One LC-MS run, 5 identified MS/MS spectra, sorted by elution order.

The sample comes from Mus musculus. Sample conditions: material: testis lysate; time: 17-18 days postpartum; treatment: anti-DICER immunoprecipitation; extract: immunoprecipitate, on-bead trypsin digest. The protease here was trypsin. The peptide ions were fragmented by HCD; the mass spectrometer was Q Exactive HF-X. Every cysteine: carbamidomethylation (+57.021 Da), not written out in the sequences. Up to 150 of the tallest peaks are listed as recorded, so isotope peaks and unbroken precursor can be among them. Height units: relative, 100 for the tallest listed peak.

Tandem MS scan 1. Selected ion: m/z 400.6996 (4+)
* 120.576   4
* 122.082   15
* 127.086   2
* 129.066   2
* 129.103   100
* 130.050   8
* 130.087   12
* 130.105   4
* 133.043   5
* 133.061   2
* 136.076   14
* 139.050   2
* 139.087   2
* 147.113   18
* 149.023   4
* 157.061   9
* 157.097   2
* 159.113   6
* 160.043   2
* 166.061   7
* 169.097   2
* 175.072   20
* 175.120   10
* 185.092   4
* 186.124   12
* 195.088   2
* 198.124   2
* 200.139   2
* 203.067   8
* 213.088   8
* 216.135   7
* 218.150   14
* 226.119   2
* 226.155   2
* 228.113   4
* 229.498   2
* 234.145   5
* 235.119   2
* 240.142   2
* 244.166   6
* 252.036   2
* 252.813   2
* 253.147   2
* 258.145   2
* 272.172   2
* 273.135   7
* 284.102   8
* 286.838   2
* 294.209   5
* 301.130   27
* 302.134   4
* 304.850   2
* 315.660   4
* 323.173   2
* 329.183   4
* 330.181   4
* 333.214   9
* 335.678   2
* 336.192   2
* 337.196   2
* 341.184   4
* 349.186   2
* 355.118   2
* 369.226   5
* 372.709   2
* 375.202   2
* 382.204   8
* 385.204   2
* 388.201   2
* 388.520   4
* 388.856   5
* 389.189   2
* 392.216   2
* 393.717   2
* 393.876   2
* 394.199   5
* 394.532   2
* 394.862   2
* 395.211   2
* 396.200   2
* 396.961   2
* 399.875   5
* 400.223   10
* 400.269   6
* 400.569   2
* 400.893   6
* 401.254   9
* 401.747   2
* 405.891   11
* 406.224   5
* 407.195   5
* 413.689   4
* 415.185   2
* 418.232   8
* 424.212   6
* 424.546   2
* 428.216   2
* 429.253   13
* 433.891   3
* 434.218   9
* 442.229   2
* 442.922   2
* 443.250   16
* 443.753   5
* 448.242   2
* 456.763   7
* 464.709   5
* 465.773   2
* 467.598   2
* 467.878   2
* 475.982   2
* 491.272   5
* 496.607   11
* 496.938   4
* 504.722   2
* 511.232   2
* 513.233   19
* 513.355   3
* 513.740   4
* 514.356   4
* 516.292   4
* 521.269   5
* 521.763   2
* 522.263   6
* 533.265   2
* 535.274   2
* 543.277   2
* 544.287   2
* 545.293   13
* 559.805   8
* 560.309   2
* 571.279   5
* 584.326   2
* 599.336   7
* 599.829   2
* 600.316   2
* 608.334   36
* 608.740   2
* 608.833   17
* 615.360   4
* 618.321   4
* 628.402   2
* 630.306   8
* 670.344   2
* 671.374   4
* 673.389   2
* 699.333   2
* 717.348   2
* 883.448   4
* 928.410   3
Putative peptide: YHPDKNKSPDAEAK, 0.99
Formula: C69H106N20O24 | Explained intensity: 30% | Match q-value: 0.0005
Peaks accounted for:
129.103,y1-H2O
301.130,b2
147.113,y1
136.076,Y immonium
218.150,y2
130.087,y1-NH3
400.223,y4-H2O
630.306,y6
418.232,y4
273.135,a2
329.183,y3-H2O
883.448,b7
130.105,y1-H2O M+1
315.660,y6++
302.134,b2 M+1
433.891,y12+++
533.265,y5
396.200,prec-H2O++++
544.287,y10++
442.229,b7++
717.348,y7
699.333,y7-H2O
200.139,y2-H2O

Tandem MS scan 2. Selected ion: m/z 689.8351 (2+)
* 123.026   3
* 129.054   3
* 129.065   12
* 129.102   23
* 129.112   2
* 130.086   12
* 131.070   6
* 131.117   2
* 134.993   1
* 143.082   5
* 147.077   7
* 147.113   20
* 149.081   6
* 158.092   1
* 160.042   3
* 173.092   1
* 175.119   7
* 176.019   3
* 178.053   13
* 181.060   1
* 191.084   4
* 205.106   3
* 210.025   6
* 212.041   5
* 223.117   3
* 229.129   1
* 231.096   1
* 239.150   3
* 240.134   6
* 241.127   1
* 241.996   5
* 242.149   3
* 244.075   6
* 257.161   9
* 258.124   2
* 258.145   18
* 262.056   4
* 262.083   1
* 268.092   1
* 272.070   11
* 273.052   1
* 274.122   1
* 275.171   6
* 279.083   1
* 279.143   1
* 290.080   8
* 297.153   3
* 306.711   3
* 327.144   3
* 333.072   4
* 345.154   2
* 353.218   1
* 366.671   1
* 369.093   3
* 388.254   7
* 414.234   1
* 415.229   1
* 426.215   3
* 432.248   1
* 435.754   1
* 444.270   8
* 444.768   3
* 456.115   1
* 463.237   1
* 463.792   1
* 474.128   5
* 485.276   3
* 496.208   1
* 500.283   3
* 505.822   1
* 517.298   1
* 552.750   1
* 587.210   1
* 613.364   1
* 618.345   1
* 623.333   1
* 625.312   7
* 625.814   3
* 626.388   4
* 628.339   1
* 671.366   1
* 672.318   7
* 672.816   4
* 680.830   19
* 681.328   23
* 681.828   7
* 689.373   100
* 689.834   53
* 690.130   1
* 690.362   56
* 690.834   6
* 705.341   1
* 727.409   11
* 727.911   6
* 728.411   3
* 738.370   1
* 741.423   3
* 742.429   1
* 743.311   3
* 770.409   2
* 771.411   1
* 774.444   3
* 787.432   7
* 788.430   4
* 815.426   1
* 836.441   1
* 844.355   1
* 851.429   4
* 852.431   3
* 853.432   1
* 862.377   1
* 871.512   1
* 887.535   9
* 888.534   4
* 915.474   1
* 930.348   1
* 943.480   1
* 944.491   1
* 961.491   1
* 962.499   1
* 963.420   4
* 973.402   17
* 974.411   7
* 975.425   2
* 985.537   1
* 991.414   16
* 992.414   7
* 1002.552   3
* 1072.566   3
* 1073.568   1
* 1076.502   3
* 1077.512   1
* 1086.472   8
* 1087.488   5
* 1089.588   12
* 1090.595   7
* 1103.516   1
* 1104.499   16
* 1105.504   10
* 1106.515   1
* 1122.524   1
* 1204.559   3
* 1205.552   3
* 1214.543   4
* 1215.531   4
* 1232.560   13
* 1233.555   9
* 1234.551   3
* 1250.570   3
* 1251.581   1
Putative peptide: ECSDLRTELQK, 0.99
Formula: C55H95N17O22S | Explained intensity: 50% | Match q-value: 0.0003
Peaks accounted for:
689.834,prec++
681.328,prec-NH3++
129.102,y1-H2O
147.113,y1
680.830,prec-H2O++
258.145,y2-NH3
973.402,b8-H2O
991.414,b8
1104.499,b9
1232.560,b10
1089.588,y9
130.086,y1-NH3
272.070,b2-H2O
1105.504,b9 M+1
257.161,y2-H2O
1233.555,b10 M+1
887.535,y7
290.080,b2
444.270,y7++
992.414,b8 M+1
388.254,y3
1090.595,y9 M+1
625.312,y10++
974.411,b8-H2O M+1
681.828,prec-NH3++ M+1
275.171,y2
474.128,b4-H2O
888.534,y7 M+1
963.420,a8
1214.543,b10-H2O
1215.531,b10-NH3
625.814,y10++ M+1
500.283,int LRTE
1002.552,y8
774.444,y6
743.311,b6-H2O
1234.551,b10 M+2
444.768,y7++ M+1
1205.552,a10 M+1
1076.502,a9
1204.559,a10
242.149,int LQ
1072.566,y9-NH3
129.112,R immonium
862.377,b7
1106.515,b9 M+2
435.754,y7-NH3++
1073.568,y9-NH3 M+1
618.345,y5
496.208,b8++
844.355,b7-H2O
1077.512,a9 M+1
262.083,a2
587.210,b5-H2O
985.537,y8-NH3
231.096,int TE
552.750,b9++
517.298,y4

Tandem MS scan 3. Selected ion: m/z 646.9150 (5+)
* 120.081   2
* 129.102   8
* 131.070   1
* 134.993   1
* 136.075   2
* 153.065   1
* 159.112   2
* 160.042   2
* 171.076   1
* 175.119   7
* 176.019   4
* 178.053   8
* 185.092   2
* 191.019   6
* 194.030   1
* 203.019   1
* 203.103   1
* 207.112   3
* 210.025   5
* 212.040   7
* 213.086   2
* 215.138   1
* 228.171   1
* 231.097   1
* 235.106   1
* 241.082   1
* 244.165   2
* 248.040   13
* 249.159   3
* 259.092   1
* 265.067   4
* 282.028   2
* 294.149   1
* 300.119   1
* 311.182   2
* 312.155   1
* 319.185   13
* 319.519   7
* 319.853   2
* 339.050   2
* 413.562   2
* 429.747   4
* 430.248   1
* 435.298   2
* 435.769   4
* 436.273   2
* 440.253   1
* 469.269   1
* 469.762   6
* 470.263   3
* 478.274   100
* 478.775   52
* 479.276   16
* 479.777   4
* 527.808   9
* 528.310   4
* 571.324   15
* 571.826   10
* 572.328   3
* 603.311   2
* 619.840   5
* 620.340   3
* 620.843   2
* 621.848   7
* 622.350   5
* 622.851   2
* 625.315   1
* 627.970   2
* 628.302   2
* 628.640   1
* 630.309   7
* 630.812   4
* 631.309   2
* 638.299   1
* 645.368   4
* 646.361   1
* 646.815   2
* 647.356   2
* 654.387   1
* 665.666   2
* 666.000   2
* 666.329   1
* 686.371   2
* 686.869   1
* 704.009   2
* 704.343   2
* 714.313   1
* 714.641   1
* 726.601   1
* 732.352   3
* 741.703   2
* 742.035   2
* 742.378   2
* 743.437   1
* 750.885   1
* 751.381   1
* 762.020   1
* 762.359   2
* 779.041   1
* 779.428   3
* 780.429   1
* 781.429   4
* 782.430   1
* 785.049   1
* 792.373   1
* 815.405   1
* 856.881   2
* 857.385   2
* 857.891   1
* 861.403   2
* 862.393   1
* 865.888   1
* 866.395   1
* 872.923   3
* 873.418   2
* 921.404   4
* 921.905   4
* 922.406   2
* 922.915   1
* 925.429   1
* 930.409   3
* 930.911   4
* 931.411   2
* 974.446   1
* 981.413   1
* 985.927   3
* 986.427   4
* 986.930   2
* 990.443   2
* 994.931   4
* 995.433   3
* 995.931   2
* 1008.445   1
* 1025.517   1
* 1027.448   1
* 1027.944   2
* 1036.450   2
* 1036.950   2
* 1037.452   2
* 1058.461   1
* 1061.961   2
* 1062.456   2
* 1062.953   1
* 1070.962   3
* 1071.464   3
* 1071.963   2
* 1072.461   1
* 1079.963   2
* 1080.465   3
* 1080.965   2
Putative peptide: ETVKYEEELDLHDEEETSVPGRPGSTKR, 0.99
Formula: C136H216N38O53 | Explained intensity: 68% | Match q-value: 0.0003
Peaks accounted for:
478.274,y9++
478.775,y9++ M+1
479.276,y9++ M+2
571.324,y11++
319.185,y9+++
571.826,y11++ M+1
527.808,y10++
621.848,y12++
175.119,y1
319.519,y9+++ M+1
469.762,y9-NH3++
622.350,y12++ M+1
528.310,y10++ M+1
921.404,b15-H2O++
921.905,b15-H2O++ M+1
429.747,y8++
930.911,b15++ M+1
479.777,y9++ M+3
994.931,b16++
986.427,b16-H2O++ M+1
930.409,b15++
995.433,b16++ M+1
470.263,y9-NH3++ M+1
985.927,b16-H2O++
572.328,y11++ M+2
732.352,b6-H2O
1080.465,b18-H2O++ M+1
872.923,y16++
213.086,b2-H2O
603.311,b5-H2O
931.411,b15++ M+2
1036.950,b17-H2O++ M+1
1079.963,b18-H2O++
704.343,y19+++ M+1
857.385,b14-H2O++ M+1
856.881,b14-H2O++
995.931,b16++ M+2
136.075,Y immonium
1036.450,b17-H2O++
622.851,y12++ M+2
311.182,int PGR
922.406,b15-H2O++ M+2
686.371,y13++
628.302,y17+++ M+1
742.035,y20+++ M+1
666.000,y18+++ M+1
741.703,y20+++
1080.965,b18-H2O++ M+2
627.970,y17+++
873.418,y16++ M+1
861.403,b7-H2O
319.853,y9+++ M+2
704.009,y19+++
990.443,b8-H2O
665.666,y18+++
1037.452,b17-H2O++ M+2
986.930,b16-H2O++ M+2
866.395,b14++ M+1
231.097,b2
686.869,y13++ M+1
430.248,y8++ M+1
751.381,y14++ M+1
259.092,int EE
469.269,y9-H2O++
815.405,y15++
857.891,b14-H2O++ M+2
865.888,b14++
750.885,y14++
241.082,int EE-H2O
1008.445,b8
628.640,y17+++ M+2
228.171,int VK
440.253,b4-H2O
312.155,b3-H2O
203.103,a2
666.329,y18+++ M+2
922.915,b15-H2O++ M+3

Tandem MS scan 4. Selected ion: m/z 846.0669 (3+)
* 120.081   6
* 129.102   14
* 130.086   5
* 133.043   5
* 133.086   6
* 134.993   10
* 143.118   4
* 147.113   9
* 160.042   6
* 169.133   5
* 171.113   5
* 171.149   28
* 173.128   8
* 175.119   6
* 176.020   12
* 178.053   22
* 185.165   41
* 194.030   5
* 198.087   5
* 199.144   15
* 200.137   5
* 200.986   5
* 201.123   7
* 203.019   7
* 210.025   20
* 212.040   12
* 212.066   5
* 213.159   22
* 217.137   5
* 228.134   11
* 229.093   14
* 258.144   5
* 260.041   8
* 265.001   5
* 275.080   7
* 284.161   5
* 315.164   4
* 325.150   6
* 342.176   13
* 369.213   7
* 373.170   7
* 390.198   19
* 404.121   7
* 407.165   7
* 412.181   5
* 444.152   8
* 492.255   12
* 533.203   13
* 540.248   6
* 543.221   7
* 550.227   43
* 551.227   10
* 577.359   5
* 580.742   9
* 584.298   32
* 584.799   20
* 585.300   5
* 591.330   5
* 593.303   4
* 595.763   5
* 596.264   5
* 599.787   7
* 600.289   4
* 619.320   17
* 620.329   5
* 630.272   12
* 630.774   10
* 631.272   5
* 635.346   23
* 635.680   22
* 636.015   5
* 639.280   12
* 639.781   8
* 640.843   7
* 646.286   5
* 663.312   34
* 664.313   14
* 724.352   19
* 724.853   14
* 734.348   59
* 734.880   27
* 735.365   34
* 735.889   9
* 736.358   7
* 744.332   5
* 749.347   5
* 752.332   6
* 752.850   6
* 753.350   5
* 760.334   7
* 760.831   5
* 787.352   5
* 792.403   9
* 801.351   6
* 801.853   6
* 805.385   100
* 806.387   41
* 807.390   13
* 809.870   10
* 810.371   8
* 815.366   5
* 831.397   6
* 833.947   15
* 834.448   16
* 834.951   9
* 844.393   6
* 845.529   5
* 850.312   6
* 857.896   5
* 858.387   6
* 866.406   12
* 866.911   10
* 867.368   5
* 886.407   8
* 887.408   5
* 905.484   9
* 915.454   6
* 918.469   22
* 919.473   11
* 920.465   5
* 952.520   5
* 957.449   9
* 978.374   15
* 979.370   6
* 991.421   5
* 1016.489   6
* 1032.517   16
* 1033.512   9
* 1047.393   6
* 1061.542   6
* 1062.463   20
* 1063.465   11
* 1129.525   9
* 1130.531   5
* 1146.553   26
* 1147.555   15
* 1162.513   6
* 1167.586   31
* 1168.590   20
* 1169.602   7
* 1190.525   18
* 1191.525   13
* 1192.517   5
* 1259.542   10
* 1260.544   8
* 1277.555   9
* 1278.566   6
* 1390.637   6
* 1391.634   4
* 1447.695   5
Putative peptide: VLGPDHPDCAQSLNNLAALCNEK, 0.99
Formula: C105H170N32O37S2 | Explained intensity: 56% | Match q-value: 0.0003
Peaks accounted for:
805.385,y7
734.348,y6
550.227,y4
185.165,a2
806.387,y7 M+1
663.312,y5
1146.553,y10
213.159,b2
918.469,y8
1062.463,b10
390.198,y3
1190.525,b11
619.320,b6
1032.517,y9
1147.555,y10 M+1
229.093,int NN
664.313,y5 M+1
129.102,y1-H2O
533.203,y4-NH3
1191.525,b11 M+1
807.390,y7 M+2
342.176,int LNN
866.406,b16++
630.272,b12-H2O++
639.280,b12++
228.134,int LN
919.473,y8 M+1
1063.465,b10 M+1
1259.542,b12-H2O
866.911,b16++ M+1
630.774,b12-H2O++ M+1
551.227,y4 M+1
809.870,b15++
1277.555,b12
147.113,y1
1033.512,y9 M+1
1129.525,y10-NH3
444.152,int PDCA
173.128,int SL-CO
810.371,b15++ M+1
639.781,b12++ M+1
1260.544,b12-H2O M+1
407.165,int GPDH
373.170,y3-NH3
201.123,int SL
404.121,int CNE
275.080,int CN
752.850,b14++
801.351,b15-NH3++
1278.566,b12 M+1
831.397,b8
801.853,b15-NH3++ M+1
1390.637,b13
844.393,y15-H2O++
1162.513,y21++
200.137,int LN-CO
133.043,C(cam) immonium
857.896,b16-NH3++
595.763,b11++
1130.531,y10-NH3 M+1
258.144,y2-H2O
631.272,b12-H2O++ M+2
991.421,b9
596.264,b11++ M+1
744.332,b14-NH3++
130.086,y1-NH3
620.329,b6 M+1
171.113,int LG
753.350,b14++ M+1
646.286,y5-NH3
1391.634,b13 M+1
315.164,int SLN
143.118,int LG-CO

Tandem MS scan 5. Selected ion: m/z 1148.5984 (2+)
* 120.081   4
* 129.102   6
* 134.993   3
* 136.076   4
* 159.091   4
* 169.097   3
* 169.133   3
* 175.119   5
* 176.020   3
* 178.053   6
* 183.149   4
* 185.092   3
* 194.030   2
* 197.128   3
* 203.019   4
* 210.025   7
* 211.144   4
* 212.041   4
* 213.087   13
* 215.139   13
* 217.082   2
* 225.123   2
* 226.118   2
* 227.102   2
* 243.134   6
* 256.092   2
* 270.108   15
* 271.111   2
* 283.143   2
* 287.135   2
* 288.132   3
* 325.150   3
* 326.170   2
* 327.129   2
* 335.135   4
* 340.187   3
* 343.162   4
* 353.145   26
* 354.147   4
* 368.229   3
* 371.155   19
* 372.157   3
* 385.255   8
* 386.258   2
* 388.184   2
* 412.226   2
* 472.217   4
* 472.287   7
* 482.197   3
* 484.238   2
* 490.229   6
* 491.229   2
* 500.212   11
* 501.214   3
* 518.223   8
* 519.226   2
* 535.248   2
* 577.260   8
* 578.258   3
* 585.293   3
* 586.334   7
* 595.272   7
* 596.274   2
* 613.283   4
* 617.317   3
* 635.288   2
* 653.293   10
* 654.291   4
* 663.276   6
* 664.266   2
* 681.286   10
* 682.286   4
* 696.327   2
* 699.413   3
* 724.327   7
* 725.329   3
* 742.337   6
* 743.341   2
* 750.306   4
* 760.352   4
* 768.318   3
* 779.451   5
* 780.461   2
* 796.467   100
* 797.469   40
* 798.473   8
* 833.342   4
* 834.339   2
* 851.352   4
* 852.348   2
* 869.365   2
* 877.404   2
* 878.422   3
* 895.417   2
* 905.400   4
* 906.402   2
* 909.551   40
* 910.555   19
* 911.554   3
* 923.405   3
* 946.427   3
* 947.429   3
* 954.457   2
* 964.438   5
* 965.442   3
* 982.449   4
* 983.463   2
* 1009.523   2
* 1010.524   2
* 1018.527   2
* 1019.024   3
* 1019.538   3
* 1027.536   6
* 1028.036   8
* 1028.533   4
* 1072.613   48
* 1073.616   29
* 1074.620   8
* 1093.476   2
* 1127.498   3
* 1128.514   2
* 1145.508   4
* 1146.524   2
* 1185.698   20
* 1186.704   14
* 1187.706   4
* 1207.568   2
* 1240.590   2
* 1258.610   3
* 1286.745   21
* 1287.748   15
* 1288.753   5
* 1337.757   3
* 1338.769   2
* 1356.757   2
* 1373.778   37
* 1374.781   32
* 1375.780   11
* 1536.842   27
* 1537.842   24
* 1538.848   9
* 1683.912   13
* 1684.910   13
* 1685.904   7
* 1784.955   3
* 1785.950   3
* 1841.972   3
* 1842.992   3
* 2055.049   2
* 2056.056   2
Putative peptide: ELPDGTFYSTLYLPINSPLR, 0.99
Formula: C107H162N24O32 | Explained intensity: 73% | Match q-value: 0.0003
Peaks accounted for:
796.467,y7
1072.613,y9
797.469,y7 M+1
909.551,y8
1373.778,y12
1374.781,y12 M+1
1073.616,y9 M+1
1536.842,y13
1537.842,y13 M+1
1286.745,y11
1185.698,y10
910.555,y8 M+1
371.155,int PDGT
270.108,int PDG
1287.748,y11 M+1
1186.704,y10 M+1
213.087,int PD
1683.912,y14
215.139,a2
1684.910,y14 M+1
1375.780,y12 M+2
681.286,int PDGTFY
1538.848,y13 M+2
1074.620,y9 M+2
1028.036,y18++ M+1
385.255,y3
518.223,int PDGTF
798.473,y7 M+2
586.334,y5
472.287,y4
595.272,b6-H2O
1685.904,y14 M+2
1027.536,y18++
742.337,b7-H2O
243.134,b2
1288.753,y11 M+2
175.119,y1
120.081,F immonium
136.076,Y immonium
183.149,int LP-CO
905.400,b8-H2O
1028.533,y18++ M+2
613.283,b6
211.144,int LP
682.286,int PDGTFY M+1
1187.706,y10 M+2
760.352,b7
372.157,int PDGT M+1
911.554,y8 M+2
1785.950,y15 M+1
1019.024,y18-H2O++ M+1
340.187,b3
368.229,y3-NH3
699.413,y6
1841.972,y16
185.092,int SP
1784.955,y15
519.226,int PDGTF M+1
1018.527,y18-H2O++
596.274,b6-H2O M+1
326.170,int LPD
743.341,b7-H2O M+1
1356.757,y12-NH3
271.111,int PDG M+1
1093.476,b10-H2O
906.402,b8-H2O M+1
225.123,b2-H2O
386.258,y3 M+1